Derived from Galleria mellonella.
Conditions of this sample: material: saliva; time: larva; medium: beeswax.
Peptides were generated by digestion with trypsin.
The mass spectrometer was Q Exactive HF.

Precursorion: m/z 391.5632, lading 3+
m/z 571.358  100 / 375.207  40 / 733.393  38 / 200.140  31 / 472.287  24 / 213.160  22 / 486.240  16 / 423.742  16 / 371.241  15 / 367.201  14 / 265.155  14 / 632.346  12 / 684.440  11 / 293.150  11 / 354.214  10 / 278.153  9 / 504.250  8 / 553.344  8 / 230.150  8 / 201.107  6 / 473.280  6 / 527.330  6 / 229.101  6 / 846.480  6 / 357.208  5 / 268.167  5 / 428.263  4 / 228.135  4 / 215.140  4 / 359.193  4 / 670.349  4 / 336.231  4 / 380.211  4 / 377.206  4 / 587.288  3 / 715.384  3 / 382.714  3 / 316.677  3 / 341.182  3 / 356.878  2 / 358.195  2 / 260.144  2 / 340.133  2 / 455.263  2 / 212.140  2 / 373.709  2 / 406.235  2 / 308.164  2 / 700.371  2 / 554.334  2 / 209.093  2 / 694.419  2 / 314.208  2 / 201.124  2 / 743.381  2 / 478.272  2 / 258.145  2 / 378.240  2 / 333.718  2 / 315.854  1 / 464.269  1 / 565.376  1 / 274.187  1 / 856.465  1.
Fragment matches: 278.153 [y2 +MK]; 375.207 [y3 +P]; 504.250 [y4 +E]; 632.346 [y5 +K]; 316.677 [y5^2]; 733.393 [y6 +T]; 367.201 [y6^2]; 846.480 [y7 +I]; 423.742 [y7^2]; 473.280 [y8^2 +V]; 315.854 [y8^3]; 228.135 [b2 +NI]; 260.144 [y2-H2O]; 486.240 [y4-H2O]; 308.164 [y5-NH3^2]; 715.384 [y6-H2O]; 358.195 [y6-H2O^2]; 464.269 [y8-H2O^2]; 200.140 [a2]; 314.208 [int VIT]; 341.182 [int TKE-H2O]; 359.193 [int TKE]
Hits:
1. NIVITKEPMK	99%
Modified residues: none
Molecular formula: C52H93N13O15S
Calculated monoisotopic mass: 1171.6635 Da
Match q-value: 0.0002
Organism: Galleria mellonella
Measured neutral mass: 1171.668 Da
Order not shown by the fragments: N1-I2, M9-K10